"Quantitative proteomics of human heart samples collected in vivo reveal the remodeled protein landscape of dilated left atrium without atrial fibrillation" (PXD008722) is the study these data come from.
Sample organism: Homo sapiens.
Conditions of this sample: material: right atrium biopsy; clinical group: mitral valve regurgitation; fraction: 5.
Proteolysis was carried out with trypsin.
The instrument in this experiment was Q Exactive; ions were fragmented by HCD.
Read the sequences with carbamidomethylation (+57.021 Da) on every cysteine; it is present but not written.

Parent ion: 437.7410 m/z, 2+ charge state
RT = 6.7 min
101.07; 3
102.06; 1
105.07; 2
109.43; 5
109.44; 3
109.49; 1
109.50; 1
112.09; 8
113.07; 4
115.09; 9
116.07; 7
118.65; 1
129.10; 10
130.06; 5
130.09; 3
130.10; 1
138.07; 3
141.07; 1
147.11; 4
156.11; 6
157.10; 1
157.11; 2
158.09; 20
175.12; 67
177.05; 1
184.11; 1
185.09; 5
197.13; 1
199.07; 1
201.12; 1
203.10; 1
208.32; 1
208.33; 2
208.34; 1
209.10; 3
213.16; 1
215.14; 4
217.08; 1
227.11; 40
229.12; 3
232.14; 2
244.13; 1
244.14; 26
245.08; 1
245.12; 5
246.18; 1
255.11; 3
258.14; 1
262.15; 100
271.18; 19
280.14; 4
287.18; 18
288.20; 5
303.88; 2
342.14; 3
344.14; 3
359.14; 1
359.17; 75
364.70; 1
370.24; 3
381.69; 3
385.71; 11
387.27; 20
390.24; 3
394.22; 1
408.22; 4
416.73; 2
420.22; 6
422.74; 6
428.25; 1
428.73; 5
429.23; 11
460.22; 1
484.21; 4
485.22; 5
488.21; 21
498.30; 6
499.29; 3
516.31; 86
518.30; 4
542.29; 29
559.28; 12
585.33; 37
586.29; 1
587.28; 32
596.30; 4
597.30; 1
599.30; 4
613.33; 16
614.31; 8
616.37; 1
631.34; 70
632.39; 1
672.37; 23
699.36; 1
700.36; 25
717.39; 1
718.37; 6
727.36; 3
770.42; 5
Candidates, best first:
1. RSN[Deamidated]EVLR [near certain]
PTMs: deamidation on N3
Monoisotopic mass: 873.4668 Da
Mass error: +0.7 ppm
Backbone bonds with an ion: 6 of 6
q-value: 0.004
From protein: Aspartyl/asparaginyl beta-hydroxylase (ASPH, Q12797)
Location: 393-399
Species: Homo sapiens
Precursor neutral mass: 873.467 Da
Fragment assignments: y4 at 516.31; b3 at 359.17; y5 at 631.34; y1 at 175.12; b2-NH3 at 227.11; b5 at 587.28; b2 at 244.14; b6 at 700.36; a6 at 672.37; b4 at 488.21; y1-NH3 at 158.09; y3 at 387.27; y2-NH3 at 271.18; y5-H2O at 613.33; a5 at 559.28; precursor-NH3++ at 429.23; y5-NH3 at 614.31; immonium R-NH3 at 112.09; y4-H2O at 498.30; y6 at 718.37; y2 at 288.20; precursor-H2O++ at 428.73; int. N[Deamidated]EV at 344.14; y3-NH3 at 370.24; y4-NH3 at 499.29; int. EV at 229.12; b3-NH3 at 342.14; y1-H2O at 157.11; int. N[Deamidated]E-CO at 217.08; int. VL at 213.16; int. N[Deamidated]E at 245.08; a4 at 460.22; immonium E at 102.06; int. EV-CO at 201.12